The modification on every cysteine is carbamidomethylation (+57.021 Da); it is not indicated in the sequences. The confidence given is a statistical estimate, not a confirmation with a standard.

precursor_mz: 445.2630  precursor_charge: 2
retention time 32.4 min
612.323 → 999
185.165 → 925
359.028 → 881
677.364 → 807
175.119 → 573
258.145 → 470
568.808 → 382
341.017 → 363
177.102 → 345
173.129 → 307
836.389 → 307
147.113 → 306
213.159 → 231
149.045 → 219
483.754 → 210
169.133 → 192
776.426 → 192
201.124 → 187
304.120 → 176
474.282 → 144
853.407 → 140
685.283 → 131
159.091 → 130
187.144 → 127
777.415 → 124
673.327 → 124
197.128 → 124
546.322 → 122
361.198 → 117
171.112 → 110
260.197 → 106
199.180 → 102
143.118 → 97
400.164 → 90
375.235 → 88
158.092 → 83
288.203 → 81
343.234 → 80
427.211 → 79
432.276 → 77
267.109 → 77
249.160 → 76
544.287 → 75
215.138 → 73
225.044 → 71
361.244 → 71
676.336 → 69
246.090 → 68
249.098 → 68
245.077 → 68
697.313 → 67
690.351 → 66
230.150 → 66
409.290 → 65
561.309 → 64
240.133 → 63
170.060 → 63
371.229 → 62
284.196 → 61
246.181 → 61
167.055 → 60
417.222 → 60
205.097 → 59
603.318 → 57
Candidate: LVMNATLK
Confidence in the match: confident, 99%
Modifications: none
Error: +1.3 ppm
Protein: Endosome-lysosome associated apoptosis and autophagy regulator 1 (ELAPOR1, A0AAA9SZ40)
Protein positions: 937-944
Organism: Bos taurus
Observed mass: 888.511 Da
Order not fixed by the main ion series: none
Annotation: b6-H2O = 612.323; a2 = 185.165; y6 = 677.364; y1 = 147.113; b2 = 213.159; y7 = 776.426; y5 = 546.322; y2 = 260.197; y3-H2O = 343.234; y4 = 432.276; y3 = 361.244

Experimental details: The sample was sourced from Bos taurus. Recorded for this sample: material: anterior pituitary; time: 21 weeks of age. The protease here was trypsin. Spectra from Q Exactive HF, fragmentation method HCD.